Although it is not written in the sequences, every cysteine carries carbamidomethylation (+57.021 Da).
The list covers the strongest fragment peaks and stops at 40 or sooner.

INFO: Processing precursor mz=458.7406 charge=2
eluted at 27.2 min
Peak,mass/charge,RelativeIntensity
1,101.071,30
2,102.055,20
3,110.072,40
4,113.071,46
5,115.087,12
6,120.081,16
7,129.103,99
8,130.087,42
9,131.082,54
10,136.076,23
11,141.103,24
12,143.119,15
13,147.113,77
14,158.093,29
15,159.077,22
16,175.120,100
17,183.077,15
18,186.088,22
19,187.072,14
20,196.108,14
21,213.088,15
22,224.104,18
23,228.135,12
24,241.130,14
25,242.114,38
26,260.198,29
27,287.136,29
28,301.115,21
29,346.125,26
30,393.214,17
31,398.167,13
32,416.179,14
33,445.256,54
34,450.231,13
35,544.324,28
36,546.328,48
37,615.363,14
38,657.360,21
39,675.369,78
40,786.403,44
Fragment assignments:
147.113  y1+
260.198  y2+
546.328  y5+
675.369  y6+
242.114  b2+
129.103  y1-H2O+
130.087  y1-NH3+
657.360  y6-H2O+
786.403  y7-NH3+
393.214  y7-H2O++
224.104  b2-H2O+
450.231  precursor-NH3++
287.136  internal-TGQ
416.179  internal-QETG
101.071  Q immonium
102.055  E immonium
Leading candidate: (+42.01)-AQETGQLK - 90%
PTMs: acetylation on the N-terminus; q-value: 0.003; Neutral mass: 915.467 Da

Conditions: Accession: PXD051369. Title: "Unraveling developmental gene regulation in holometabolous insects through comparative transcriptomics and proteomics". The sample was sourced from Bombyx mori. The digesting enzyme was trypsin. MS/MS on Orbitrap Exploris 480, fragmentation by HCD.